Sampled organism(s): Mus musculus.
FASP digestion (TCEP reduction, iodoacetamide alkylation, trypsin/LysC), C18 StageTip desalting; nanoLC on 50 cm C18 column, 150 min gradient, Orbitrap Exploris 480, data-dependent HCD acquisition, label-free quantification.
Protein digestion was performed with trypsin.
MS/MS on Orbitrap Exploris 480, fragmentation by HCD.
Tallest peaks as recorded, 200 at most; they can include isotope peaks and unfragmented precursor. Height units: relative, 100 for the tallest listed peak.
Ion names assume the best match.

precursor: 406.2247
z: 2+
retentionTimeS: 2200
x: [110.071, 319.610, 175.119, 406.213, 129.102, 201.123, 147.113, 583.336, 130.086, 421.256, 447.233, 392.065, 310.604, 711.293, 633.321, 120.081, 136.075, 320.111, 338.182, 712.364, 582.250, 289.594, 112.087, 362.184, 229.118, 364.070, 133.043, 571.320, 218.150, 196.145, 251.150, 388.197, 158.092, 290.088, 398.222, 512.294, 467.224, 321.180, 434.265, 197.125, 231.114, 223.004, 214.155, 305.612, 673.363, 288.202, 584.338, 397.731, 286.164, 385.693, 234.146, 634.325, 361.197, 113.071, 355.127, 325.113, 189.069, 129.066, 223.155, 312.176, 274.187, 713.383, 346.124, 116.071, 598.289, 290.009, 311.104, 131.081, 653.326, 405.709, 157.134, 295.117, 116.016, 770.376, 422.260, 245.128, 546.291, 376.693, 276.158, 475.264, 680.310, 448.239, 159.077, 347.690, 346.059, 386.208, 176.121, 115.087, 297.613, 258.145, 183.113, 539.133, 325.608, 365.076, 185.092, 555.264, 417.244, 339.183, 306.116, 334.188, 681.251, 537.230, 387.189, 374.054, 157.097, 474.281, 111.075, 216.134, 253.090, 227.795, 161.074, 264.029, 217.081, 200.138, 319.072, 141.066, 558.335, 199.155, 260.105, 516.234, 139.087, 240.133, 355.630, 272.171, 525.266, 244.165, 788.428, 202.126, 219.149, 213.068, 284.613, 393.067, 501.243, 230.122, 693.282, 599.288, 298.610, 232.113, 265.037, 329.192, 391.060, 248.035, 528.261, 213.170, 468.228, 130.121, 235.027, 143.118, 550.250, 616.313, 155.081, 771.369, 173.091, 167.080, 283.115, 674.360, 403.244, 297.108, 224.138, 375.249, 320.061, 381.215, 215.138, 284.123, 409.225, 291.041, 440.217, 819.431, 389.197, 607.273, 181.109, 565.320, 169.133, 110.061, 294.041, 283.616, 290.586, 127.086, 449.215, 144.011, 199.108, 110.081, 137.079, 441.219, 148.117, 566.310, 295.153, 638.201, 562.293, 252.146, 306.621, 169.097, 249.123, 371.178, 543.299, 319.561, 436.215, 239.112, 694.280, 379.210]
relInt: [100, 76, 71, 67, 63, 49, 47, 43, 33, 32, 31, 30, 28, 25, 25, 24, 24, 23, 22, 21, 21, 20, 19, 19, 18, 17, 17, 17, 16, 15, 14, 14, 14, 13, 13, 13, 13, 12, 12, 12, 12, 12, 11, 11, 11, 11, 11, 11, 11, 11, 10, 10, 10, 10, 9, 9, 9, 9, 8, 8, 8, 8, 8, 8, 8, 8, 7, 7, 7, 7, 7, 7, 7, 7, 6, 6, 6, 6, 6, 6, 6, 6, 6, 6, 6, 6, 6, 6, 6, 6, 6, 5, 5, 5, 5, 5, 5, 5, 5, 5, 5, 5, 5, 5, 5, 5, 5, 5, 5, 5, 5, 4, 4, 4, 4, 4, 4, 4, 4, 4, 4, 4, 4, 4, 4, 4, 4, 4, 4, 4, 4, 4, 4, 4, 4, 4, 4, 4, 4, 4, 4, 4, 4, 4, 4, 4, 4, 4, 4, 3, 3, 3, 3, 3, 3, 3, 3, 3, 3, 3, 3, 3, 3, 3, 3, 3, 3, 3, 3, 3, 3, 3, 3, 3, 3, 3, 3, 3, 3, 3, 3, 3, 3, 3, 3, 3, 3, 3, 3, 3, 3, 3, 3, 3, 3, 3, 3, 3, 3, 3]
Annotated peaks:
| m/z | ion |
|---|---|
| 175.119 | y1 |
| 312.176 | y2 |
| 512.294 | y4 |
| 583.336 | y5 |
| 712.364 | y6 |
| 229.118 | b2 |
| 387.189 | b4 |
| 158.092 | y1-NH3 |
| 295.153 | y2-NH3 |
| 565.320 | y5-H2O |
| 566.310 | y5-NH3 |
| 347.690 | y6-H2O++ |
| 201.123 | a2 |
| 338.182 | internal SLH |
| 110.071 | immonium H |
| 112.087 | immonium R-NH3 |
| 111.075 | immonium H isotope |
| 176.121 | y1 isotope |
| 202.126 | a2 isotope |
| 230.122 | b2 isotope |
| 339.183 | internal SLH isotope |
| 584.338 | y5 isotope |
Suggested sequence: VEASLHR
Est. probability: 98%
Runners-up: n/a
PTMs: none | Chemical formula: C34H58N12O11 | Theoretical neutral mass: 810.4348 Da | Cleavages seen: 6 of 6 | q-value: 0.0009 | From protein: Protein ecdysoneless homolog (Ecd, Q9CS74) | Position in protein: 202-208 | Neutral mass: 810.435 Da
Probable co-eluting peptide: C(+57.02)PSTHSEELR, charge 3, m/z 405.85; its peaks: y2 288.202, y3 417.244, y4 546.291, y5 633.321, y6 770.376